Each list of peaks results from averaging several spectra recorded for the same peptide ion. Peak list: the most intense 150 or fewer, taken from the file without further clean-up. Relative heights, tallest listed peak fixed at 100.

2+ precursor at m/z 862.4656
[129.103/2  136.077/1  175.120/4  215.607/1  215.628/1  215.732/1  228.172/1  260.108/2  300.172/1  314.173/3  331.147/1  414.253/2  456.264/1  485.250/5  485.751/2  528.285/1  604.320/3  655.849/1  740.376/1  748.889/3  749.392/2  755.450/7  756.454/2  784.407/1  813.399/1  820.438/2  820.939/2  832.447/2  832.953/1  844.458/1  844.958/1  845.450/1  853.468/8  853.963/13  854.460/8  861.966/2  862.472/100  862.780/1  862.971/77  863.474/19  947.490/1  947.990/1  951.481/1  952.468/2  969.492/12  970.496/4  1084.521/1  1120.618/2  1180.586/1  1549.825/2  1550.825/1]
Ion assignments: y1 175.120; y5 604.320; y8 969.492; y8²⁺ 485.250; y9 1084.521; y11²⁺ 655.849; y12²⁺ 748.889; b2 228.172; b3 414.253; b6 755.450; b9 1120.618; b13 1549.825; y8-H2O 951.481; y8-NH3 952.468; y10-NH3 1180.586; y12-NH3²⁺ 740.376; parent-H2O²⁺ 853.468; parent-NH3²⁺ 853.963; parent²⁺ 862.472; internal WI 300.172; internal WILD 528.285; y8²⁺+i 485.751; y12²⁺+i 749.392; b6+i 756.454; parent-NH3²⁺+i 854.460; parent²⁺+i 862.971; parent²⁺+2i 863.474; y8+i 970.496; b13+i 1550.825
First choice: VKWILDHVEGSRER
ID confidence: firm, 99%
Formula: C76H122N24O22
Theoretical neutral mass: 1722.9166 Da

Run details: Sample origin: Escherichia coli. Fragmentation mode: HCD.